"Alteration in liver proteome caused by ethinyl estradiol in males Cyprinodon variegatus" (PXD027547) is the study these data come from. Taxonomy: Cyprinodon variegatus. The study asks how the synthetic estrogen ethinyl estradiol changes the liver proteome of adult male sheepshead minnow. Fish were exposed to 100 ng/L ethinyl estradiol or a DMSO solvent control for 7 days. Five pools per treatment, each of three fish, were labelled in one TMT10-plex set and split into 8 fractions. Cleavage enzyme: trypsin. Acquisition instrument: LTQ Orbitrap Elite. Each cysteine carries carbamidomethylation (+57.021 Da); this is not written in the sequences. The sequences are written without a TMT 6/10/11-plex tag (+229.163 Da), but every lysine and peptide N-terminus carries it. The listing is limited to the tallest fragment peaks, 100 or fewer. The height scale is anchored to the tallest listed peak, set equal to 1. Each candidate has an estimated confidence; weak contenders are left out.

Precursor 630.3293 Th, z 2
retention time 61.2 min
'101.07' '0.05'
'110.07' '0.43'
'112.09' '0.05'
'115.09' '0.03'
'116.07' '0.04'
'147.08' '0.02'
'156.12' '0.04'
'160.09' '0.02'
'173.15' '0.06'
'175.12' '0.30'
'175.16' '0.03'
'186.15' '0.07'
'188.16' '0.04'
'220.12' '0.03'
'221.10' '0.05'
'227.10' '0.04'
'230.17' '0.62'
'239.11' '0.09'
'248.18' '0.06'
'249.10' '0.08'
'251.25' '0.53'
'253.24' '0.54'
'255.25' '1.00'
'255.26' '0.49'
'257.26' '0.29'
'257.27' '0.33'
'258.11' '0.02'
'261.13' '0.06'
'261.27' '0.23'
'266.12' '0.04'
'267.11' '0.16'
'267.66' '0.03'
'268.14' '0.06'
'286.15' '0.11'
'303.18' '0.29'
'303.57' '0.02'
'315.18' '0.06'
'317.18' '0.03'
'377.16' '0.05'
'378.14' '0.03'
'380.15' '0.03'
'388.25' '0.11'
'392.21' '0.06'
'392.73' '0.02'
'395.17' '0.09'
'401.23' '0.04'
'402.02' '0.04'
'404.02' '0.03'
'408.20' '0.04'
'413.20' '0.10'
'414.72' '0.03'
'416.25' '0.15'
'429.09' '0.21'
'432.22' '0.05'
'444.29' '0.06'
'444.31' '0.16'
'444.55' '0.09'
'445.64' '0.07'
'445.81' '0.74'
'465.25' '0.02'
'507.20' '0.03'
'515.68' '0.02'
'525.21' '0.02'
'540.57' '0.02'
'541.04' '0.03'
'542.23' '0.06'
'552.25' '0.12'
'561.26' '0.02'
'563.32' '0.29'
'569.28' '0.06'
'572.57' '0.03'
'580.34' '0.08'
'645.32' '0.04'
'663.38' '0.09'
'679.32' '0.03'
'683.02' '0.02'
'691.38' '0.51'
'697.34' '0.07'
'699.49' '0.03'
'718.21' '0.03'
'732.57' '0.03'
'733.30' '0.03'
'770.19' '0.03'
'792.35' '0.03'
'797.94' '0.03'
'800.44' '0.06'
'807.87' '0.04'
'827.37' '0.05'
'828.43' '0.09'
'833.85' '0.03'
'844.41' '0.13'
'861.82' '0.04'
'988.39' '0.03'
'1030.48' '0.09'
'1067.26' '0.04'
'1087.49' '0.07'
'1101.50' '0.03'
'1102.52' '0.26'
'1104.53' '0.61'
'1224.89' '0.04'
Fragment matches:
175.12  y1 +R
303.18  y2 +Q
432.22  y3 +E
569.28  y4 +H
697.34  y5 +Q
844.41  y6 +F
416.25  b1 +W
563.32  b2 +F
691.38  b3 +Q
828.43  b4 +H
414.72  b4^2
286.15  y2-NH3
552.25  y4-NH3
679.32  y5-H2O
827.37  y6-NH3
388.25  a1
663.38  a3
800.44  a4
377.16  internal-QHE-H2O
395.17  internal-QHE
413.20  internal-FQH
542.23  internal-FQHE
101.07  imm(Q)
110.07  imm(H)
112.09  imm(R-NH3)
230.17  tag ion
Candidates, best first:
#1 WFQHEQR (firm, 99%)
Modified residues: only the fixed ones | Molecular formula: C55[13C]4H83N16[15N]O14 | Monoisotopic mass: 1258.6410 Da | Explained intensity: 33% | Cleavages seen: 6 of 6 | Source protein: Glutathione S-transferase rho (A0A3Q2E7S7) | Position in protein: 212-218 | Protein's organism: Cyprinodon variegatus | Measured neutral mass: 1258.644 Da